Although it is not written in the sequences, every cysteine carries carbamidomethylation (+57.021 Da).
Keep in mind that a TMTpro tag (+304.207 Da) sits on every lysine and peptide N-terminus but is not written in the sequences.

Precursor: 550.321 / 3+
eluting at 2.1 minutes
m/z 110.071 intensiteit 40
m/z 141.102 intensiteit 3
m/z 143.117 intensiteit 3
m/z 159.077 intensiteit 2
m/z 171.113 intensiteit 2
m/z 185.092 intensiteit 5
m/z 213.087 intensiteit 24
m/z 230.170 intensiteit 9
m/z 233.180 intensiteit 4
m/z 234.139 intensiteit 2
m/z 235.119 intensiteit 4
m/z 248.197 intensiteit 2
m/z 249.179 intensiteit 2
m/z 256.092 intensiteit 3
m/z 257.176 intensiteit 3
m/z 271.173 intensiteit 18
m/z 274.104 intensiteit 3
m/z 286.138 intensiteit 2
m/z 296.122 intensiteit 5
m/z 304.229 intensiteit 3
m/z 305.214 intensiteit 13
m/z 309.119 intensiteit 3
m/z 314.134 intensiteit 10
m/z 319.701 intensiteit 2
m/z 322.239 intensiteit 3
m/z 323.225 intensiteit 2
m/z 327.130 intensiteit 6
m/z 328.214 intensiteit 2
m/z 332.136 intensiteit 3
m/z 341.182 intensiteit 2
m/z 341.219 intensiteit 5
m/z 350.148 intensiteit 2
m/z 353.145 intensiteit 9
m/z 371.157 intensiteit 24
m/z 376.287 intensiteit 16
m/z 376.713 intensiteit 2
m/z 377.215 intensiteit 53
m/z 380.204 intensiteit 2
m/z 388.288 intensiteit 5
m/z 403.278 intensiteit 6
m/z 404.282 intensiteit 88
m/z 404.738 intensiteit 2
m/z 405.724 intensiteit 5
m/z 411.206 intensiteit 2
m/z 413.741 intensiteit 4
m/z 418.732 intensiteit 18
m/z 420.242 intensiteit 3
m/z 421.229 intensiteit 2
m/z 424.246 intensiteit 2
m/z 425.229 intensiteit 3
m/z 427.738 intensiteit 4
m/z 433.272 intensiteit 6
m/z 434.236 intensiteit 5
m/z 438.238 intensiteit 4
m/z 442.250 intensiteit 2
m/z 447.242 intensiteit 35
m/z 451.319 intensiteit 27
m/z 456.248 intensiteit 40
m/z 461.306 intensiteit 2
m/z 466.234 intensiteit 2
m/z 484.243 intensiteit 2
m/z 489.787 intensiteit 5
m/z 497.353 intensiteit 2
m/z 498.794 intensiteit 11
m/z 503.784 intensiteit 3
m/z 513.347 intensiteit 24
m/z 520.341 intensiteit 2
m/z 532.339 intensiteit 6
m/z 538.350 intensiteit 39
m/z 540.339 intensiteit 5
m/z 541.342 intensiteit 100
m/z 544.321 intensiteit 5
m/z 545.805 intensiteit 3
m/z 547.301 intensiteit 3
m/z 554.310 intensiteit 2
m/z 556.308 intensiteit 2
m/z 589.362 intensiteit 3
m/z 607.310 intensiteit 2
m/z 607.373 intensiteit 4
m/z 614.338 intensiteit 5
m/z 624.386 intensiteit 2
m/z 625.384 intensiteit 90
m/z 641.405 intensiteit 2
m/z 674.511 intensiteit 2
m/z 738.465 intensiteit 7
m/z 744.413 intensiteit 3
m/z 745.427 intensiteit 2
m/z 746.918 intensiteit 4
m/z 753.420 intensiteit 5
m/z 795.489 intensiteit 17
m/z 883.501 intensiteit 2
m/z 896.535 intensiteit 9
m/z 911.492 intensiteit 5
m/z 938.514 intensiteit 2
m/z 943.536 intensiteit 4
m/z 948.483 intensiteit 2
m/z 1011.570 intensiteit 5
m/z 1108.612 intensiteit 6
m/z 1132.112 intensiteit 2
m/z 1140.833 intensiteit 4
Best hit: VHPDTGISSK (prob. 99%)
Theoretical neutral mass: 1647.9441 Da; Explained intensity: 80%; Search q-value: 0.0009; Peptide ends: one end was not made by the enzyme; Stretches of unproven order: none
What each peak is:
541.342,b2+
625.384,y3+
404.282,b1+
377.215,b4++
110.071,imm(H)
456.248,b6++
538.350,y2+
447.242,b6-H2O++
451.319,y1+
371.157,PDTG internal
513.347,a2+
213.087,PD internal
418.732,b5-H2O++
271.173,b2++
795.489,y5+
376.287,a1+
305.214,whole tag
314.134,PDT internal
896.535,y6+
738.465,y4+
1108.612,y8+
911.492,b6+
1011.570,y7+
296.122,PDT-H2O internal
185.092,PD-CO internal
753.420,b4+
544.321,p-H2O+++
614.338,y9-H2O++
427.738,b5++
235.119,HP internal
607.373,y3-H2O+
547.301,b8-H2O++
143.117,GI-CO internal
545.805,y8-H2O++
256.092,DTG-H2O internal
503.784,b7-H2O++
274.104,DTG internal
159.077,TG internal
350.148,HPD internal
556.308,b8++
484.243,PDTGI internal
883.501,a6+
520.341,y2-H2O+
171.113,GI internal
319.701,b3++

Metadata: The specimen is from Homo sapiens. Conditions of this sample: run type: fraction series; material: spinal cord tissue; extract: high-pH reversed-phase peptide fraction; fraction: 86. The enzyme used for digestion was trypsin. MS2 spectra: HCD, acquired on Orbitrap Astral.